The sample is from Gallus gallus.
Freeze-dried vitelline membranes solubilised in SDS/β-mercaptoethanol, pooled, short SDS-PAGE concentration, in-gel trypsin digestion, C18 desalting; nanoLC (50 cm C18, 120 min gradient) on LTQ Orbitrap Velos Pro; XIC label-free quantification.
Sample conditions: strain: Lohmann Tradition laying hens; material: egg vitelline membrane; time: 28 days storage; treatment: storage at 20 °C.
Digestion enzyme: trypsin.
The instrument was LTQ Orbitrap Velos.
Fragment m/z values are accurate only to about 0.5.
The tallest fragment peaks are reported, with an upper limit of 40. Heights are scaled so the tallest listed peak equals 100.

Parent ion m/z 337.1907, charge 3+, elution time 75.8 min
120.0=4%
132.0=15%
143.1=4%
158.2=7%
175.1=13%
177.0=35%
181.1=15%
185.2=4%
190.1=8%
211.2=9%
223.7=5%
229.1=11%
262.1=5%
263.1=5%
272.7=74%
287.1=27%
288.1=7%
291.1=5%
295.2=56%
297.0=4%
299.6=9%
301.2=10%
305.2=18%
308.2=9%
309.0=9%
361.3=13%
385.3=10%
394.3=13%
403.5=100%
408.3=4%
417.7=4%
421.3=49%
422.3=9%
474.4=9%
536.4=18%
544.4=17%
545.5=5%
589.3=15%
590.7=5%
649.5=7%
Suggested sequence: (cam)-FRIDVFR
Est. probability: 85%
Runners-up: none
Chemical formula: C47H72N14O11 | Calculated mass: 1008.5505 Da | Bond coverage: 5 of 6 | From protein: Zona pellucida sperm-binding protein 3 (ZP3, P79762) | Protein positions: 276-282 | Species: Gallus gallus | Precursor neutral mass: 1008.550 Da
Ion assignments: 403.5 -> y6++, 295.2 -> b4++, 421.3 -> y3, 177.0 -> a1, 536.4 -> y4, 589.3 -> b4, 181.1 -> b2++, 394.3 -> y6-H2O++, 361.3 -> b2, 175.1 -> y1, 474.4 -> b3, 422.3 -> y3 iso1, 211.2 -> y3++, 649.5 -> y5, 158.2 -> y1-NH3, 120.0 -> imm F